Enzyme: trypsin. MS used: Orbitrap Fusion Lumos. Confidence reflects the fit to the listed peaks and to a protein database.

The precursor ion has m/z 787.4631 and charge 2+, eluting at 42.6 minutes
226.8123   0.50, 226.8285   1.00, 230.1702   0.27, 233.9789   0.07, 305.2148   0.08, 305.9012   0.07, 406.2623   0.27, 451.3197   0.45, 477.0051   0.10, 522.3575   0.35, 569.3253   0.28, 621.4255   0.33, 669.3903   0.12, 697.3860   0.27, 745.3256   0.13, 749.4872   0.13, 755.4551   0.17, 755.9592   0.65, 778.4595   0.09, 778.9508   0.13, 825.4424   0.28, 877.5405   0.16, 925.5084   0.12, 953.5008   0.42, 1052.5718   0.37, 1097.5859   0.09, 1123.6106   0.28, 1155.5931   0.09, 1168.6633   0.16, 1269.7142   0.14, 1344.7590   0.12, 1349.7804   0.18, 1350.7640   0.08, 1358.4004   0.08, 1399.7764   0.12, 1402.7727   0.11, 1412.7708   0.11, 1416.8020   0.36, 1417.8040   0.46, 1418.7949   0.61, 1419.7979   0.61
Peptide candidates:
* [TMTpro]-TYQQQVAK[TMTpro] | 0.99
Calculated mass: 1572.9121 Da
Precursor mass error: -0.3 ppm
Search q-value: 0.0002
Measured neutral mass: 1572.912 Da
Order not shown by the fragments: none
Peak annotations: {"305.2148": "tag ion", "406.2623": "b1", "451.3197": "y1", "522.3575": "y2", "569.3253": "b2", "621.4255": "y3", "669.3903": "a3", "697.3860": "b3", "749.4872": "y4", "778.4595": "precursor-H2O²⁺", "778.9508": "precursor-NH3²⁺", "825.4424": "b4", "877.5405": "y5", "925.5084": "a5", "953.5008": "b5", "1052.5718": "b6", "1123.6106": "b7", "1168.6633": "y7"}